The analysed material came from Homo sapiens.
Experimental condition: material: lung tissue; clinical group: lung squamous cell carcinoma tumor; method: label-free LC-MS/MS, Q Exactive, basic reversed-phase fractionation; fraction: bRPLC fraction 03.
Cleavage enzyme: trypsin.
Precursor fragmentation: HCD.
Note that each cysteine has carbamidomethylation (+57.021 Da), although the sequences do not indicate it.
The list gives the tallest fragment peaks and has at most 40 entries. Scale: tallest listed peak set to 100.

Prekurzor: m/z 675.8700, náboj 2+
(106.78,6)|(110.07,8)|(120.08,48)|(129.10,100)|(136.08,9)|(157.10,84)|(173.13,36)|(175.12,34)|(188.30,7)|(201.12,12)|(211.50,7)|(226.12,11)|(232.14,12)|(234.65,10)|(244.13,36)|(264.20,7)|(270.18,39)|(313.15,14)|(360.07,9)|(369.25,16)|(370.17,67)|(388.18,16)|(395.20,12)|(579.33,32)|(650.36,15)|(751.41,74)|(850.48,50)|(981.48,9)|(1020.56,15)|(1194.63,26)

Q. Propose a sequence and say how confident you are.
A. (carb)-LSSGLVTAALYGR 99%

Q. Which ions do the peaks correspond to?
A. a1 at 129.10 | b1 at 157.10 | y7 at 751.41 | b4-H2O at 370.17 | y8 at 850.48 | internal-GLV at 270.18 | b2 at 244.13 | internal-VT-CO at 173.13 | y1 at 175.12 | y5 at 579.33 | b4 at 388.18 | y6 at 650.36 | b3-H2O at 313.15 | y2 at 232.14 | internal-VT at 201.12 | y3 at 395.20 | b2-H2O at 226.12 | imm. Y at 136.08

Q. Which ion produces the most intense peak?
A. mz=129.10; ion=a1; description=the first residue (L), charge 1+, minus CO